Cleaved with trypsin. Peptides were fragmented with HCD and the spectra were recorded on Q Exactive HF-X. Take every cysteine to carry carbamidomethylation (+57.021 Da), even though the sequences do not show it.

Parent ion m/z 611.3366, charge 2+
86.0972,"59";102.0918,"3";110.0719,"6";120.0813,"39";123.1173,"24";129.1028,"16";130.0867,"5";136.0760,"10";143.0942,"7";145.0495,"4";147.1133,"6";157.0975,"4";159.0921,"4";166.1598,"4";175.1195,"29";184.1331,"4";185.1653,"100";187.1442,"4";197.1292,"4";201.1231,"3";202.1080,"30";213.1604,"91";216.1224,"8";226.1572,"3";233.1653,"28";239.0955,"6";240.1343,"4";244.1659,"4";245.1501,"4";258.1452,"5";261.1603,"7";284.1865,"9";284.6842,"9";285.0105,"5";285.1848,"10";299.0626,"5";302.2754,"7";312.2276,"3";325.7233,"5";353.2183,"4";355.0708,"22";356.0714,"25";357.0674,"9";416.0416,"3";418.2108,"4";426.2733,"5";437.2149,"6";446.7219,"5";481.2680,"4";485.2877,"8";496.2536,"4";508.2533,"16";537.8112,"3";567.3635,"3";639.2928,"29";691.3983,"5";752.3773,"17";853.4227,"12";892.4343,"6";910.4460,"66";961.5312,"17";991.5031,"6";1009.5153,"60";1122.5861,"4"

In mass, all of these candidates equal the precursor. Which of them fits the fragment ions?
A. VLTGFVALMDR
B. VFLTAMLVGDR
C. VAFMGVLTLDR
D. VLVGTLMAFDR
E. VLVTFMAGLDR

Choice D (VLVGTLMAFDR). Matched b and y fragment ions: 4 for A, 2 for B, 2 for C, 10 for D and 7 for E.

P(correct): 99%
Interpreted peaks:
175.1195,y1+
437.2149,y3+
508.2533,y4+
639.2928,y5+
752.3773,y6+
853.4227,y7+
910.4460,y8+
1009.5153,y9+
213.1604,b2+
312.2276,b3+
418.2108,y7-H2O++
892.4343,y8-H2O+
446.7219,y8-H2O++
991.5031,y9-H2O+
496.2536,y9-H2O++
185.1653,a2+
129.1028,VG-CO internal
157.0975,VG internal
240.1343,VGT-H2O internal
258.1452,VGT internal
86.0972,immonium L/I
120.0813,immonium F